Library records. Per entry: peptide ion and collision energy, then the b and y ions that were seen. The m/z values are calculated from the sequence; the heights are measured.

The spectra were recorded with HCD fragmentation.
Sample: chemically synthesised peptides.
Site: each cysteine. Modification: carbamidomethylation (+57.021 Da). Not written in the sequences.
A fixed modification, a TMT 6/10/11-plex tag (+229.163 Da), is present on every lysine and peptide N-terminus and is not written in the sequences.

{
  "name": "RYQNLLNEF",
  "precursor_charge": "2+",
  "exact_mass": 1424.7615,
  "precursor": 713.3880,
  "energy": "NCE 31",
  "MZ": [1260.69,1131.65,1017.60,904.52,791.44,677.39,630.85,566.33,549.33,522.26,509.31,452.76,409.17,396.22,386.27,295.13,166.09],
  "rel": [6,18,32,23,12,7,100,78,3,2,44,36,5,17,6,3,7],
  "annotation": ["b(8)","b(7)","b(6)","b(5)","b(4)","b(3)","b(8)^2","b(7)^2","b(2)","y(4)","b(6)^2","b(5)^2","y(3)","b(4)^2","b(1)","y(2)","y(1)"]
}

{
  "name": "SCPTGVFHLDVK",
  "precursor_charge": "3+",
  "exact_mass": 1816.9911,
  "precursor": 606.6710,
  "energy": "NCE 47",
  "MZ": [978.49,840.51,831.42,732.35,703.46,675.33,590.37,574.29,477.23,475.34,420.76,376.28,317.20],
  "rel": [12,5,40,100,27,23,50,3,98,82,3,67,31],
  "annotation": ["b(7)","y(5)","b(6)","b(5)","y(4)","b(4)","y(3)","b(3)","b(2)","y(2)","y(5)^2","y(1)","b(1)"]
}

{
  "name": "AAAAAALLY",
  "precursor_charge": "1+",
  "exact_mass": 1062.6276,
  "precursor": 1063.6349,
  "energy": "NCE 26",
  "MZ": [882.56,769.48,656.39,585.36,514.32,443.28,372.24,301.21],
  "rel": [75,100,67,36,21,12,6,4],
  "annotation": ["b(8)","b(7)","b(6)","b(5)","b(4)","b(3)","b(2)","b(1)"]
}

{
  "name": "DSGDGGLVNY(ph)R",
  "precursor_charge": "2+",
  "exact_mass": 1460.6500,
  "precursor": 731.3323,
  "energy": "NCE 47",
  "MZ": [1287.55,1117.47,1044.52,1030.44,930.47,858.39,831.40,801.37,744.34,718.32,661.30,631.26,604.28,532.19,489.25,487.21,432.23,418.15,345.20,175.12],
  "rel": [2,6,2,2,4,36,31,6,4,100,20,11,56,15,17,8,17,24,79,96],
  "annotation": ["b(10)","y(10)","b(9)","y(9)","b(8)","y(7)","b(7)","y(6)","y(5)","b(6)","b(5)","y(4)","b(4)","y(3)","b(3)","y(8)^2","b(2)","y(2)","b(1)","y(1)"]
}

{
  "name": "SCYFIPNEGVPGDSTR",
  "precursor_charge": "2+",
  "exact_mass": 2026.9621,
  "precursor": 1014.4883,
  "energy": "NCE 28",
  "MZ": [1665.78,1551.74,1396.68,1388.68,1297.61,1241.61,1240.59,1128.53,1031.48,997.50,917.43,900.45,788.39,787.36,640.30,632.30,478.23,477.23,363.20,317.20,276.17,175.12],
  "rel": [4,3,15,7,4,18,10,83,4,4,3,100,41,50,19,39,5,11,59,12,3,9],
  "annotation": ["b(13)","y(14)","b(10)","y(13)","b(9)","y(12)","b(8)","y(11)","y(10)","b(6)","y(9)","b(5)","y(8)","b(4)","b(3)","y(6)","y(4)","b(2)","y(3)","b(1)","y(2)","y(1)"]
}

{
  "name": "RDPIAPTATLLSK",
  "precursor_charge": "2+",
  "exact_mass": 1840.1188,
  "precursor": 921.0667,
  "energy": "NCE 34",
  "MZ": [1465.86,1455.86,1378.83,1340.84,1265.74,1152.66,1130.70,1059.66,1051.61,980.57,962.61,861.56,782.47,733.43,728.43,711.44,689.92,633.37,576.83,576.39,501.30,463.31,386.27,376.28],
  "rel": [3,7,5,38,4,2,12,30,2,2,2,5,19,4,2,10,5,7,11,25,100,41,36,35],
  "annotation": ["b(12)","y(12)","b(11)","y(11)","b(10)","b(9)","y(9)","y(8)","b(8)","b(7)","y(7)","y(6)","b(5)","b(12)^2","y(12)^2","b(4)","b(11)^2","b(10)^2","b(9)^2","y(3)","b(2)","y(2)","b(1)","y(1)"]
}

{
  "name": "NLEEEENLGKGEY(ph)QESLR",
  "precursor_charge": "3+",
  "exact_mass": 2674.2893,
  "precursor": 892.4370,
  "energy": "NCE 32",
  "MZ": [1475.71,1257.62,1251.10,1200.59,1194.55,1166.55,1151.04,1087.51,1086.52,1061.43,1045.49,1022.49,1004.41,980.96,973.47,916.44,900.97,875.37,851.92,844.42,836.45,807.94,794.90,738.36,715.38,709.85,632.34,586.34,504.28,457.30,375.24,344.21,288.20,175.12],
  "rel": [7,6,29,13,8,16,24,33,8,38,12,13,4,15,34,18,46,25,38,46,18,75,28,43,39,21,7,48,12,37,65,57,19,100],
  "annotation": ["y(10)","b(9)","b(17)^2","b(8)","b(16)^2","y(17)^2","b(15)^2","b(7)","b(14)^2","y(8)","y(15)^2","b(13)^2","y(7)","y(14)^2","b(6)","y(13)^2","b(12)^2","y(6)","y(12)^2","b(5)","b(11)^2","b(10)^2","y(11)^2","y(10)^2","b(4)","y(9)^2","y(5)","b(3)","y(4)","b(2)","y(3)","b(1)","y(2)","y(1)"]
}

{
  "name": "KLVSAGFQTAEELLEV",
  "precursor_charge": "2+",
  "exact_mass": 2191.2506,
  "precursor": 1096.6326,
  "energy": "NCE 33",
  "MZ": [1590.93,1461.88,1390.85,1289.80,1161.74,1038.09,1014.67,973.57,957.65,917.03,886.61,860.49,799.58,795.97,731.45,700.51,695.93,645.40,587.43],
  "rel": [1,1,2,4,4,5,2,7,3,37,2,100,5,39,16,2,16,12,2],
  "annotation": ["b(11)","b(10)","b(9)","b(8)","b(7)","b(15)^2","b(6)","b(14)^2","b(5)","b(13)^2","b(4)","b(12)^2","b(3)","b(11)^2","b(10)^2","b(2)","b(9)^2","b(8)^2","b(1)"]
}